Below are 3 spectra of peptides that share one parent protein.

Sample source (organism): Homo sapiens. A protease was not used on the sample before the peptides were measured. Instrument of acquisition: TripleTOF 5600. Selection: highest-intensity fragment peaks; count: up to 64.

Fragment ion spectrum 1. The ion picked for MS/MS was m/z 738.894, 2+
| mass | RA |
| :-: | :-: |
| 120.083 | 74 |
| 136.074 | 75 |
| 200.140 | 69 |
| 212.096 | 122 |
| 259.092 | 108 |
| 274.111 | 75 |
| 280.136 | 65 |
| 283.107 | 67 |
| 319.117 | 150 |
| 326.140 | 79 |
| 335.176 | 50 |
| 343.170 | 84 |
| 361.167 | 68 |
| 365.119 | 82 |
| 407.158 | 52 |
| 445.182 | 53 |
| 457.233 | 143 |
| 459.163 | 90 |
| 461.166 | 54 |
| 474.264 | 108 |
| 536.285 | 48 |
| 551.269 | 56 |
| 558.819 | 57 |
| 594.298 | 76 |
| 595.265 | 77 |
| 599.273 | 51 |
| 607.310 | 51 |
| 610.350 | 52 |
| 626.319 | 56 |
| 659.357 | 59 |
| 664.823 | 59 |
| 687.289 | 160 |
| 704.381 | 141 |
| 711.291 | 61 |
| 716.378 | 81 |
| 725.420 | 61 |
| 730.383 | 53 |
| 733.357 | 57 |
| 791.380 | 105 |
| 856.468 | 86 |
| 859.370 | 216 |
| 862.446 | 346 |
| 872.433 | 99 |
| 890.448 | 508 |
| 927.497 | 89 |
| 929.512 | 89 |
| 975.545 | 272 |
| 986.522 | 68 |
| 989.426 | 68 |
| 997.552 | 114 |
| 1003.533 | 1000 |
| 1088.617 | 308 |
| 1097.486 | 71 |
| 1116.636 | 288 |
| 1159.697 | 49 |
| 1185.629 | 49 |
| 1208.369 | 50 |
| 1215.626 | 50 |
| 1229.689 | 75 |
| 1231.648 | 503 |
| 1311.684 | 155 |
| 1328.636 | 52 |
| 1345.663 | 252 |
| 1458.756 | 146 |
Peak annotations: {"y3 +DNL": 361.167, "y4 +L": 474.264, "y8": 929.512, "y10 +QQ": 1185.629, "b7": 791.380, "b8 +V": 890.448, "b9 +I": 1003.533, "b10 +L": 1116.636, "b10++": 558.819, "b11 +D": 1231.648, "b12 +N": 1345.663, "y3-H2O": 343.170, "y4-NH3": 457.233, "y12-H2O": 1311.684, "b3-H2O": 274.111, "b8-H2O": 872.433, "b9-NH3": 986.522, "b11-H2O++": 607.310, "b12-NH3": 1328.636, "b12-NH3++": 664.823, "a8": 862.446, "a9": 975.545, "a10": 1088.617, "prec-NH3++": 730.383, "imm(F)": 120.083}
Possible identities:
- FSGQQRSVILDNL (99%)

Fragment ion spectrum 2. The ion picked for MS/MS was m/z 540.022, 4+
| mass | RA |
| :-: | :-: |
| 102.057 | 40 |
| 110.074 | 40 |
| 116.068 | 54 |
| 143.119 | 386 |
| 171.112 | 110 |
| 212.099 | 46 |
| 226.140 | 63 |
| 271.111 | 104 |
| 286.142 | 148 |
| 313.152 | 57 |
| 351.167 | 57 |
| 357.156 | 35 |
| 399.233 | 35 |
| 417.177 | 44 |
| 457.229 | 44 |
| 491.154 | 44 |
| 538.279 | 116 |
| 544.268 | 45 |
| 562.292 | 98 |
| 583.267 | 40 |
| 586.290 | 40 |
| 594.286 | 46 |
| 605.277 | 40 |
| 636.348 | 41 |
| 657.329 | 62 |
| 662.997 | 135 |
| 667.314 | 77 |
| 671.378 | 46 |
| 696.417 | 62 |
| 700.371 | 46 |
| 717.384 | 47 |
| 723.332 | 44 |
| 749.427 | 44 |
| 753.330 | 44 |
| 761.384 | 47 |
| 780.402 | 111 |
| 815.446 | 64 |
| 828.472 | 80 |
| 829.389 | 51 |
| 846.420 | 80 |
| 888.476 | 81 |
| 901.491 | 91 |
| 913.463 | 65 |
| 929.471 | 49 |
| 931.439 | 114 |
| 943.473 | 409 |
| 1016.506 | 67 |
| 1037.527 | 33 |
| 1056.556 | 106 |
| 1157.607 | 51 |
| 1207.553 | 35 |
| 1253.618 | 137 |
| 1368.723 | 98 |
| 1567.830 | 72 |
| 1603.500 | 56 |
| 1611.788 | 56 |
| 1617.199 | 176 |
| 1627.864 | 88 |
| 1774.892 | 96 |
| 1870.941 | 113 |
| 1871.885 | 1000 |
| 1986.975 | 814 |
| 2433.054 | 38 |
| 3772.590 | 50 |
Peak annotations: {"y1 +P": 116.068, "y4 +RHE": 538.279, "y5 +E": 667.314, "y6 +I": 780.402, "y7 +Y": 943.473, "y8 +I": 1056.556, "y9 +T": 1157.607, "y10++ +N": 636.348, "y11 +P": 1368.723, "y13 +DK": 1611.788, "y14 +Y": 1774.892, "y15 +P": 1871.885, "y16 +D": 1986.975, "y16+++": 662.997, "b2 +GI": 171.112, "b3 +D": 286.142, "b15++": 888.476, "y10-H2O": 1253.618, "a2": 143.119, "PNT internal": 313.152, "IER internal": 399.233, "imm(E)": 102.057, "imm(H)": 110.074}
Possible identities:
- GIDPYDKPNTIYIERHEP (99%)

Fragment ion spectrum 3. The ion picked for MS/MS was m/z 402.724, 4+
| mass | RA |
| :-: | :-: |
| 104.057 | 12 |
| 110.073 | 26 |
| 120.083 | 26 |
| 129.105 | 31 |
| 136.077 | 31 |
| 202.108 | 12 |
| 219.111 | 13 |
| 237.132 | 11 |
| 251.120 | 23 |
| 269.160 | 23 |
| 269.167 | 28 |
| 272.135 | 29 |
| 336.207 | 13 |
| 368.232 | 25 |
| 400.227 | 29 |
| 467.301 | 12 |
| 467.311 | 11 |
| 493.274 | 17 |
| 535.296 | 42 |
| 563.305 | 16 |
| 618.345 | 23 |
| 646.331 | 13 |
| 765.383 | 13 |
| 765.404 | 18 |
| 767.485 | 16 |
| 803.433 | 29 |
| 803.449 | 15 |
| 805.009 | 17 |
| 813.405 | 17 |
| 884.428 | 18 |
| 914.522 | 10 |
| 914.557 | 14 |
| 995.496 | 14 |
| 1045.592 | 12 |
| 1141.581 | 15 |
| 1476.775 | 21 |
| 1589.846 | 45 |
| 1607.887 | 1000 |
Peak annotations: {"y2 +HL": 269.160, "y3 +V": 368.232, "y4 +V": 467.301, "y7 +ATK": 767.485, "y8 +F": 914.557, "y9 +M": 1045.592, "b2 +RD": 272.135, "b3 +K": 400.227, "b4 +Y": 563.305, "b9": 1141.581, "b12 +VVH": 1476.775, "b8-H2O": 995.496, "a4": 535.296, "prec": 1607.887, "imm(H)": 110.073, "imm(F)": 120.083, "imm(Y)": 136.077}
Possible identities:
- RDKYMFATKVVHL (99%)

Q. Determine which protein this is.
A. Sortilin-related receptor (SORL1, Q92673).